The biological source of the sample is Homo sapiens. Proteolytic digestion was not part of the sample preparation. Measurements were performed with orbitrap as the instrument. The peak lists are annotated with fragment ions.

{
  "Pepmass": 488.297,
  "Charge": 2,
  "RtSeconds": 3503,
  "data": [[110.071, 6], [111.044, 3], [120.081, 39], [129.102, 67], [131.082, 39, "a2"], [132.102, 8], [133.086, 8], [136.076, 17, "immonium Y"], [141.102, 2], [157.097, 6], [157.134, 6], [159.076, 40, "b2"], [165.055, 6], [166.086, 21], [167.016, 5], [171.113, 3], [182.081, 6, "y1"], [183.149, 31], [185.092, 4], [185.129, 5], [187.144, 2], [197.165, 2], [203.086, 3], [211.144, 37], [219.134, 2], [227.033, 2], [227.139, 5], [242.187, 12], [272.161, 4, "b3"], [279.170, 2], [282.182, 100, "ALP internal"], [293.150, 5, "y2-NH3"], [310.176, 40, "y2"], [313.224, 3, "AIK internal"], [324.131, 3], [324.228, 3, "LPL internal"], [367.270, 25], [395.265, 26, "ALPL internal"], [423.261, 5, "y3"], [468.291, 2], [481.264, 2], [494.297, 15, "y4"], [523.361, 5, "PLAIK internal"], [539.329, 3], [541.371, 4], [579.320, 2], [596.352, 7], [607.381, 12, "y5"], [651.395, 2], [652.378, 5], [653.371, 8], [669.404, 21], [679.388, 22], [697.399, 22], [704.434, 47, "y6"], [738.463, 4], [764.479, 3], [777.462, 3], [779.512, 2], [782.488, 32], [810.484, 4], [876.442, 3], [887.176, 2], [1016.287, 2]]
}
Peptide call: SALPLAIKY
Probability correct: 99%
Could also be: nothing close
Mods: none
Formula: C47H78N10O12
Calculated monoisotopic mass: 974.5801 Da
Intensity explained: 44%
Cleavages seen: 7 of 8
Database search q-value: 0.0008
Measured neutral mass: 974.579 Da
Looks chimeric with: RPLTAGTLF [z=2] - y1 166.086, y2 279.170, b4 468.291, b5 539.329, b6 596.352, b7 697.399, b8 810.484